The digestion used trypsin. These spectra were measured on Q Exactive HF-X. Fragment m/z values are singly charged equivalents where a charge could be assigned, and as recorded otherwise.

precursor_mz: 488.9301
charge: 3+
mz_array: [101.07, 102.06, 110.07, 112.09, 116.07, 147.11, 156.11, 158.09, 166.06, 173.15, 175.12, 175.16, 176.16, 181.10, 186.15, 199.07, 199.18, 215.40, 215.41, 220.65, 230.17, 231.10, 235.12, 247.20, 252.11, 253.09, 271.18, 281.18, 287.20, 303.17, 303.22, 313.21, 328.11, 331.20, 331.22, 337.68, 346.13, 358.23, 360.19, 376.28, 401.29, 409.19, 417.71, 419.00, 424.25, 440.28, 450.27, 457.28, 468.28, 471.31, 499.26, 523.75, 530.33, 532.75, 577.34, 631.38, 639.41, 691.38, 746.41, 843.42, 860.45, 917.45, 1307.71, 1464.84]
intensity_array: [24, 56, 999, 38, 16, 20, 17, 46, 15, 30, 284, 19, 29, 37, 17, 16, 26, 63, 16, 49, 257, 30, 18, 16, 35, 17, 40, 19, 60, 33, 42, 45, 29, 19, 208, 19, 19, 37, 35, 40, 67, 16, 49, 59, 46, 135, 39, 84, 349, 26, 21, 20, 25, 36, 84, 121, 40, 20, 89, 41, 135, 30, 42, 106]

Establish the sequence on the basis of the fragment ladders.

The precursor sits at m/z 488.9301 with charge 3+, so the neutral mass is 1463.768 Da.

With water plus a proton (19.018) as the starting point, the y ladder from the C-terminus reads:
y1 175.12: +156.10 = R
y3 401.29: +226.17 = a mass that would fit L/I + L/I
y4 530.33: +129.04 = E
y5 631.38: +101.05 = T
y6 746.41: +115.03 = D
y7 860.45: +114.04 = N
Gap from the last y ion to MH+: 604.33 = a gap of unknown composition

Take a proton (1.007) as the start and read the b series from the N-terminus:
b1 331.22: +330.21 = T with the terminal +229.16
b2 468.28: +137.06 = H

b 468.28 plus y 860.45 differs from the neutral mass plus two protons by 137.05 = H

That gives (+229.16)-THHNDTE(226.17 Da)R; these steps do not settle the rest.

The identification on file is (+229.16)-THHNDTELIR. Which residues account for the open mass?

Gap 226.17 -> LI (226.168)
The whole peptide comes to 1463.768 Da, against 1463.768 measured.

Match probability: 99%
Marked peaks: 102.06: imm(E) | 110.07: imm(H) | 112.09: imm(R-NH3) | 158.09: y1-NH3 | 175.12: y1 | 230.17: cleaved tag | 231.10: int TE | 252.11: int HN | 271.18: y2-NH3 | 303.17: b3++ | 303.22: a1 | 328.11: int DTE-H2O | 331.22: b1 | 346.13: int DTE | 360.19: b4++ | 401.29: y3 | 409.19: b5-NH3++ | 417.71: b5++ | 440.28: a2 | 450.27: b2-H2O | 468.28: b2 | 499.26: y8++ | 523.75: b7-H2O++ | 530.33: y4 | 532.75: b7++ | 577.34: a3 | 631.38: y5 | 746.41: y6 | 843.42: y7-NH3 | 860.45: y7 | 917.45: b6-H2O